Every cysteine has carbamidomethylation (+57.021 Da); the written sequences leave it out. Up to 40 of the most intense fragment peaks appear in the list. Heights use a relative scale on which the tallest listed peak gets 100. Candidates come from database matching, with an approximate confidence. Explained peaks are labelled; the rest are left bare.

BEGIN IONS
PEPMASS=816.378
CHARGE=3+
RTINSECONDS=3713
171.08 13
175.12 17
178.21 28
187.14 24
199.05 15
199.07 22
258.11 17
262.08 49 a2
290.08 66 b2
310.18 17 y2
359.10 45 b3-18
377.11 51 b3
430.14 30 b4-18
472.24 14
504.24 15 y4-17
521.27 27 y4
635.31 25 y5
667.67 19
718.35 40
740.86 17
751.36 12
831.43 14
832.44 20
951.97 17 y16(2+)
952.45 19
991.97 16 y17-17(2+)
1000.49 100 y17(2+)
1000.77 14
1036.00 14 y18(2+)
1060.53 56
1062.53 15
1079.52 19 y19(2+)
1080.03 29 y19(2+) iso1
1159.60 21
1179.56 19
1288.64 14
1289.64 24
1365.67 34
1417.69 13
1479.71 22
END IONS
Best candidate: CESAPGCGVWQRPVIDNPNYK, probability 0.90
Mods: only the fixed ones | Formula: C105H159N31O33S2 | Precursor neutral mass: 2446.112 Da | Order taken from the database: C1-E2, G6-D16, P18-N19, Y20-K21
Apparently also in the isolation window: TLQEVTQLSQEAQR/2 at m/z 815.92, with 175.12 = y1 | 472.24 = b4 | 718.35 = y6 | 831.43 = y7 | 1060.53 = y9 | 1159.60 = y10 | 1288.64 = y11

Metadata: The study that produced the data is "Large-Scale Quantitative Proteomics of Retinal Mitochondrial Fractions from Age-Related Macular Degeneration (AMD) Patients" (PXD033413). Biological source: Homo sapiens. Sample details: material: retinal pigment epithelium, organelle-enriched fraction; clinical group: early AMD (Minnesota Grading System stage 2). Enzyme: trypsin. Acquired on Orbitrap Fusion Lumos.